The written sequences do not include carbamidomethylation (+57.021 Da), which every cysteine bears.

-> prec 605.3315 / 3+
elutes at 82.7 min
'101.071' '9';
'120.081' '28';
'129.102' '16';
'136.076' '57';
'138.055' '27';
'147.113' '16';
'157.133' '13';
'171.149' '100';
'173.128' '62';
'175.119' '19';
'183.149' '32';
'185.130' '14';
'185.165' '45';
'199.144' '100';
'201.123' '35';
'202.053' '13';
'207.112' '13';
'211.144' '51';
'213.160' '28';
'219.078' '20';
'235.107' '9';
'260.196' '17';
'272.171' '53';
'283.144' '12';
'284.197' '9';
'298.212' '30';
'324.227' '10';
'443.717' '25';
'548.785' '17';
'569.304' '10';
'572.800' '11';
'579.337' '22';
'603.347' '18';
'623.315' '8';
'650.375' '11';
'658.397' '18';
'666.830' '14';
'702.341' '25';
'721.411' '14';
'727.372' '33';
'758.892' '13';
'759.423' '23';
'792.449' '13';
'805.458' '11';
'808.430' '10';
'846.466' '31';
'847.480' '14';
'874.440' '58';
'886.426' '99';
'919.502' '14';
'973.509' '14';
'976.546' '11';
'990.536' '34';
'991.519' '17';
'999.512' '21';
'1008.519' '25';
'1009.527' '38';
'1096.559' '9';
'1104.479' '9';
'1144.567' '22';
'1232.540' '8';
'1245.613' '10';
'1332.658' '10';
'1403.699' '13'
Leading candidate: VVVIASTGNVFSAGHDLK
ID confidence: medium
Close rivals: VVVLASTGNVFSAGHDLK (very low)
Neutral mass: 1812.973 Da
Ions assigned, assuming the first:
120.081  imm. F
129.102  y1-H2O
147.113  y1
171.149  a2
199.144  b2
260.196  y2
284.197  internal VIA
298.212  b3
569.304  y5
623.315  y12++
666.830  y13++
727.372  y7
758.892  y15++
808.430  y16++
874.440  y8
973.509  y9
1144.567  y11
1245.613  y12
1332.658  y13
1403.699  y14

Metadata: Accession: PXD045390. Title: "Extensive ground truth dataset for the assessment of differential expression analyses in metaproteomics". FASP (pure cultures, matrix 1) or S-Trap (matrices 2, 3) lysis and tryptic digestion, C18 desalting; peptides mixed at defined ratios; 1 µg on 75 cm C18 nanoLC, 140 min gradient, Orbitrap Exploris 480 DDA top15. Peptides were produced with trypsin as the protease. The mass spectrometer used was Orbitrap Exploris 480, with HCD as the fragmentation method.